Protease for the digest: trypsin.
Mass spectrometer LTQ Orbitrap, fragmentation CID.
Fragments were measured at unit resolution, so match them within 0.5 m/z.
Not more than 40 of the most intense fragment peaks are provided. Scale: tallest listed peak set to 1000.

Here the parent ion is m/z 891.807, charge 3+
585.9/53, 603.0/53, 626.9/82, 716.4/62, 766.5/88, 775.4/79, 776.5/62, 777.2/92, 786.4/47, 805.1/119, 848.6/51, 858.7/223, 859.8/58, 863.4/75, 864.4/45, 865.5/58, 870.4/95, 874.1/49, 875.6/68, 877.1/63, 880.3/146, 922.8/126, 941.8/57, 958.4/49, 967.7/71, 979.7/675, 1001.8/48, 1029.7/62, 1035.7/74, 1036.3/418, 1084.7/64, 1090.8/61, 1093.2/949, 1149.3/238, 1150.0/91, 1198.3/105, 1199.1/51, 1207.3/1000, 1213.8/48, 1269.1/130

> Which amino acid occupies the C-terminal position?
Arginine [R].

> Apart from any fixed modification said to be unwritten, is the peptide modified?
No, nothing to report.

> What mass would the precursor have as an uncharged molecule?
The neutral mass is 2672.399 Da, from (m/z − 1.00728) × 3.

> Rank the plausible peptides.
FIDINLNQYSNVTTGKVYSEVIR
Probability: 99%

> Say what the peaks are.
mz,ion
626.9,y11++
716.4,b6+
766.5,y6+
777.2,y14++
805.1,y21+++
858.7,y15++
865.5,y7+
922.8,y16++
958.4,b8+
979.7,y17++
1036.3,y18++ or b18++
1093.2,y19++
1150.0,y20++
1198.3,y21-H2O++
1207.3,y21++

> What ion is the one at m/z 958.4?
Identity of m/z 958.4: b8+ - the first 8 residues (FIDINLNQ), charge 1+.

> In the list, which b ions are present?
b6 and b8.

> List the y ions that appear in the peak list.
y6, y7, y11, y14, y15, y16, y17, y19, y20 and y21.